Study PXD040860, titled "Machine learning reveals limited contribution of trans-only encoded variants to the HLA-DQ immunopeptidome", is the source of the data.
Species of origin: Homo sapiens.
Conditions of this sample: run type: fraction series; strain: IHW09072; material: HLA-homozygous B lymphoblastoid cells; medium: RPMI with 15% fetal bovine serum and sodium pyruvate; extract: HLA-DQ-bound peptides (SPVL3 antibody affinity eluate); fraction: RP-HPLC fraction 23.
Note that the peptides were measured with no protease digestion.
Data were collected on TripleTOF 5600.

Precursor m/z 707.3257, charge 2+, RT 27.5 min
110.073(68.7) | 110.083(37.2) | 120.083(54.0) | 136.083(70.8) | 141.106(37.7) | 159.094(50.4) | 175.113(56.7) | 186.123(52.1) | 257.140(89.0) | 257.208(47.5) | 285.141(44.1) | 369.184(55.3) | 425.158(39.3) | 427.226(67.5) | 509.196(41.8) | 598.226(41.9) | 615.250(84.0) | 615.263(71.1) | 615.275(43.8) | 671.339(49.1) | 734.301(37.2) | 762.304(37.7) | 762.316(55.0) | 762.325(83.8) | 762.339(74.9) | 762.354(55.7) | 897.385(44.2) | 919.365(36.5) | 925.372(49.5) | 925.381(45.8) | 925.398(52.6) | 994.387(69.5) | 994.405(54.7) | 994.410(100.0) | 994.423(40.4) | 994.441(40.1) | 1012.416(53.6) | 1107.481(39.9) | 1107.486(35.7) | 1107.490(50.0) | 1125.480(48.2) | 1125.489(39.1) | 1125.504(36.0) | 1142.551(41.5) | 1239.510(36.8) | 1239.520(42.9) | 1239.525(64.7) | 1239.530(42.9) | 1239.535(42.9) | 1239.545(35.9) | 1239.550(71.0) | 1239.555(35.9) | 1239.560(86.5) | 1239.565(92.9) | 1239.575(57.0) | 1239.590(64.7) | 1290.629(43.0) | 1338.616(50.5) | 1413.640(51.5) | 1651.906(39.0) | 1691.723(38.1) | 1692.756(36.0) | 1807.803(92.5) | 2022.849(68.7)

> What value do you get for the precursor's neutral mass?
1412.637 Da [(m/z − 1.00728) × 2].

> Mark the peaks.
b5 (615.250), b6 +F (762.325), b7 +Y (925.381), b8 +S (1012.416), b9 +I (1125.504), b10 +N (1239.545), b11 +V (1338.616), b5-NH3 (598.226), b8-H2O (994.405), b9-H2O (1107.490), a7 (897.385), precursor (1413.640), imm. H (110.073), imm. F (120.083)

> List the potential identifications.
NSEFHFYSINVG
Match probability: 99%